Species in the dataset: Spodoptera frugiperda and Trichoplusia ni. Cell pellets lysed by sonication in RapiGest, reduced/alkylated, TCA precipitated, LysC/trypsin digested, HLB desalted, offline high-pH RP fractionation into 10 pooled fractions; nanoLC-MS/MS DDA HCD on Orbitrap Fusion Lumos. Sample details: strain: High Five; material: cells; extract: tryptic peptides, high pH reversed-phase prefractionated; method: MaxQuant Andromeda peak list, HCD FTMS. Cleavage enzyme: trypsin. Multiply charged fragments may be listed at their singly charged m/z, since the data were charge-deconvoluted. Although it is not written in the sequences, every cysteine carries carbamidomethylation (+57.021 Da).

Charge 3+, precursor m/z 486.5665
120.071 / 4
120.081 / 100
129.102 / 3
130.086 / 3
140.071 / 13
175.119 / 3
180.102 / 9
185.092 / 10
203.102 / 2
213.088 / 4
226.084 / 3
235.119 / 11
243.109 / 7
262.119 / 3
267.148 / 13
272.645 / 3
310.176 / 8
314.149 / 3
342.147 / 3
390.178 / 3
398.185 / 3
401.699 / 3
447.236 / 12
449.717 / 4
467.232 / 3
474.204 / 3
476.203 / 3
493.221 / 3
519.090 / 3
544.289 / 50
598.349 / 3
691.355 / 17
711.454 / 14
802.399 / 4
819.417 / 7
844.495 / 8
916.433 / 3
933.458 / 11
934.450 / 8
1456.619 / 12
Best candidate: ETFFNQFPHYK, probability 0.99
PTMs: none
Mass error: +0.1 ppm
Matched intensity: 67%
Cleavages seen: 6 of 10
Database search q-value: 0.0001
From protein: Epoxide hydrolase (LOC113501469, A0A7E5WDC0)
Taxon: Trichoplusia ni
Neutral mass: 1456.678 Da
Ion assignments: {"120.081": "imm. F", "129.102": "y1-H2O", "130.086": "y1-NH3", "203.102": "a2", "213.088": "b2-H2O", "235.119": "internal-PH", "243.109": "internal-NQ", "262.119": "internal-FN", "272.645": "y4++", "310.176": "y2", "390.178": "internal-FNQ", "398.185": "internal-PHY", "401.699": "y6-NH3++", "447.236": "y3", "467.232": "y7++", "544.289": "y4", "691.355": "y5", "819.417": "y6", "916.433": "y7-NH3", "933.458": "y7"}